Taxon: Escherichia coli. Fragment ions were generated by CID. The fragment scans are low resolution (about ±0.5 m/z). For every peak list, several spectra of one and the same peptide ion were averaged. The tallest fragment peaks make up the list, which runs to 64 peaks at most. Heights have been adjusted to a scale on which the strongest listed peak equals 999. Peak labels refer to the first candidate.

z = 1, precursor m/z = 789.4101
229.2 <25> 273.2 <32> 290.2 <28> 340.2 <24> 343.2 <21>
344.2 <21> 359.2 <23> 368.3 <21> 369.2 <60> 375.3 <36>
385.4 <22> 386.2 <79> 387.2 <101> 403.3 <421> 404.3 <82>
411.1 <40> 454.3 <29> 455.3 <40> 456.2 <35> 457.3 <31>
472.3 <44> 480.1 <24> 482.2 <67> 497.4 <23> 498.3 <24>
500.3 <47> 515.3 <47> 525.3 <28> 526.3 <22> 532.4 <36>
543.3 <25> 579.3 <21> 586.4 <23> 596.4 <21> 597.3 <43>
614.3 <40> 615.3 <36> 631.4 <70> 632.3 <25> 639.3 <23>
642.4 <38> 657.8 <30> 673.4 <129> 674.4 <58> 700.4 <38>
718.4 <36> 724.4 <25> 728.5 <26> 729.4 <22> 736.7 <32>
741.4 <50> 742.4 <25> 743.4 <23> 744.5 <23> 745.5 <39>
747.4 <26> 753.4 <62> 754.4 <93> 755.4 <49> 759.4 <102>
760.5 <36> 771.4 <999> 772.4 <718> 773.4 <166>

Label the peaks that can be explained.
- y3+ +IDR, 403.3
- b4+, 387.2
- precursor-H2O+, 771.4
- y3+ M+1, 404.3

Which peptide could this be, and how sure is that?
ASVEIDR (99%)

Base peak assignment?
m/z 771.4 = precursor-H2O+; the whole peptide after loss of water.

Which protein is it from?
Large ribosomal subunit protein bL20 (rplT, P0A7L3), residues 86 to 92.